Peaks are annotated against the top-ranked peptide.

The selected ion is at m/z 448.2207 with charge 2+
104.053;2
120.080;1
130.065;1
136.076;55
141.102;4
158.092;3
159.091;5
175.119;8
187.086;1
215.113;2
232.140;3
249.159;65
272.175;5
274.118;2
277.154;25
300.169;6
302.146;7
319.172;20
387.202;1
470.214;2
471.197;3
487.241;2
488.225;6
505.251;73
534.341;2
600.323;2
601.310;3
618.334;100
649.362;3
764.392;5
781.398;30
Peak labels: 104.053 [immonium M], 120.080 [immonium F], 158.092 [y1-NH3], 175.119 [y1], 534.341 [y4], 649.362 [y5], 764.392 [y6]
What it could be:
1. MDDFVLR (confidence 0.90)
PTMs: none
Molecular formula: C39H62N10O12S
Calculated mass: 894.4269 Da
Precursor mass error: -0.1 ppm
Explained intensity: 6%
Bond coverage: 4 of 6

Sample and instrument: Proteins were proteolysed with trypsin. Acquired on Orbitrap Fusion Lumos.